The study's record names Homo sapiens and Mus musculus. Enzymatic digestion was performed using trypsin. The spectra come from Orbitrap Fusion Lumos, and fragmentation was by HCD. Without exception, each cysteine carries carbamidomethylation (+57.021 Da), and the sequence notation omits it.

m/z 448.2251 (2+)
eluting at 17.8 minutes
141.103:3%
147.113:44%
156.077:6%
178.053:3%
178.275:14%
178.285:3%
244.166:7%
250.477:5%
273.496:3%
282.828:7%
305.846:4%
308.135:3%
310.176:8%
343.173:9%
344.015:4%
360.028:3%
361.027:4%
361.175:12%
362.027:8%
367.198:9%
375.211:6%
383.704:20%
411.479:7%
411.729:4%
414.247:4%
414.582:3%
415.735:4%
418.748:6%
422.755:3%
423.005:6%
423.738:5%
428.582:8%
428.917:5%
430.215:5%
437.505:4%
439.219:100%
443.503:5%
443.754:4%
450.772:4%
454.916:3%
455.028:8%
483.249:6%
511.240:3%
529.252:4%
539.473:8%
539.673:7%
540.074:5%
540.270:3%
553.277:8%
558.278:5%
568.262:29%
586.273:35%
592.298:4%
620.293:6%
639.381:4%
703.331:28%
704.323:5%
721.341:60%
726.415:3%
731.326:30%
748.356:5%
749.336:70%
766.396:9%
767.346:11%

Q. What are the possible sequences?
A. EGRWGYK 98%

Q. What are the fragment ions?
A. y1 (147.113), y2 (310.176), y3 (367.198), y4 (553.277), y6 (766.396), y6^2 (383.704), b3 (343.173), b4 (529.252), b5 (586.273), b6 (749.336), b4-18 (511.240), b5-18 (568.262), b6-18 (731.326), a5 (558.278), a6 (721.341), precursor-18^2 (439.219)

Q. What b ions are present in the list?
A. b3, b4, b5 and b6.

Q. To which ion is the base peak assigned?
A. The peak at m/z 439.219 belongs to precursor-18^2, i.e. the whole peptide after loss of water.

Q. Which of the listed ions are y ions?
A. y1, y2, y3, y4 and y6.

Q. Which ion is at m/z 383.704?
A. m/z 383.704, ion y6^2, the last 6 residues (GRWGYK), charge 2+.